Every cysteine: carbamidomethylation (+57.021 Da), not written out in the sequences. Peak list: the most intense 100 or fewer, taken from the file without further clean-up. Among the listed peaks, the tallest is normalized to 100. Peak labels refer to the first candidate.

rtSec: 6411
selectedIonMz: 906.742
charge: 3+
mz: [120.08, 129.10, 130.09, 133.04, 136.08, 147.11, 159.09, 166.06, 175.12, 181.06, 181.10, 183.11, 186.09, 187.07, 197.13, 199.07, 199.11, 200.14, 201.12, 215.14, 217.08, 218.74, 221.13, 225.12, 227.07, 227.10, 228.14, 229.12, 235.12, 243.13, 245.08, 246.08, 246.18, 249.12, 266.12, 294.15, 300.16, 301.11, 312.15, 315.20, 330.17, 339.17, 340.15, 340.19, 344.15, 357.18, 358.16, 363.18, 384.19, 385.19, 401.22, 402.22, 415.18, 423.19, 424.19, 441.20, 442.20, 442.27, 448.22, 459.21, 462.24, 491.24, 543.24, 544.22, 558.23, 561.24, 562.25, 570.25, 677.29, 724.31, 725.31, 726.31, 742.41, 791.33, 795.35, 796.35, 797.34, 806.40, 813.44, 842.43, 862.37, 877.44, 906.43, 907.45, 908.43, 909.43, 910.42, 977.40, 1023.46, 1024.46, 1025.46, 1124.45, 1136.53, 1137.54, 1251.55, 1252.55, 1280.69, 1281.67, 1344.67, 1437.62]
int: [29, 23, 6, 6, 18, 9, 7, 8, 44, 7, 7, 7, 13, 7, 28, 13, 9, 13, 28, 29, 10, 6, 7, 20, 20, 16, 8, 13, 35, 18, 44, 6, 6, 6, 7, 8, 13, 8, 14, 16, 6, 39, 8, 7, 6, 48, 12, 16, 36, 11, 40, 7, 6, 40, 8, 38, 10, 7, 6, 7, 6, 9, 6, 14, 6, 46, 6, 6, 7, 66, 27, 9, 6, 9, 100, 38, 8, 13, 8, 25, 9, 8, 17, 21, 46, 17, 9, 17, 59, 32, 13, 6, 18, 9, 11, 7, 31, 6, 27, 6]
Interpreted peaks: 175.12 [y1 +R]; 401.22 [y3 +PE]; 561.24 [y4 +C]; 724.31 [y5 +Y]; 795.35 [y6 +A]; 908.43 [y7 +I]; 1023.46 [y8 +D]; 1136.53 [y9 +I]; 1251.55 [y10 +D]; 245.08 [b2 +ED]; 358.16 [b3 +L]; 459.21 [b4 +T]; 384.19 [y3-NH3]; 543.24 [y4-H2O]; 544.22 [y4-NH3]; 227.07 [b2-H2O]; 340.15 [b3-H2O]; 441.20 [b4-H2O]; 217.08 [a2]; 330.17 [a3]; 186.09 [internal QG]; 187.07 [internal GE]; 197.13 [internal LT-H2O]; 199.11 [internal PE-CO]; 201.12 [internal DL-CO]; 215.14 [internal LT]; 221.13 [internal TF-CO]; 227.10 [internal PE]; 229.12 [internal DL]; 235.12 [internal PH]; 249.12 [internal TF]; 266.12 [internal HQ]; 300.16 [internal ADI]; 301.11 [internal GEN]; 344.15 [internal DID]; 363.18 [internal PHQ]; 415.18 [internal ADID]; 120.08 [imm F]; 133.04 [imm C(cam)]; 136.08 [imm Y]; 246.08 [b2 M+1]; 385.19 [y3-NH3 M+1]; 402.22 [y3 M+1]; 442.20 [b4-H2O M+1]; 562.25 [y4 M+1]; 725.31 [y5 M+1]; 796.35 [y6 M+1]; 909.43 [y7 M+1]; 1024.46 [y8 M+1]; 1025.46 [y8 M+2]; 1137.54 [y9 M+1]
Possible sequences:
1) EDLTFPHQQGENADIDIAYCPER (prob. 99%)
Mods: only the fixed ones; Formula: C116H172N32O42S; Explained intensity: 64%; Backbone bonds with an ion: 12 of 22; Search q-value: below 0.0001; Protein match: UDP-N-acetyl-D-mannosamine dehydrogenase (rffD, B4F1W0); Protein's organism: Proteus mirabilis; Observed mass: 2717.204 Da

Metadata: The study covers Candida albicans and Proteus mirabilis HI4320. Conditions of this sample: strain: HI4320; medium: KBM cell culture medium; treatment: none (unconditioned medium); time: 5 h. The sample was digested using trypsin. These spectra were measured on Q Exactive HF.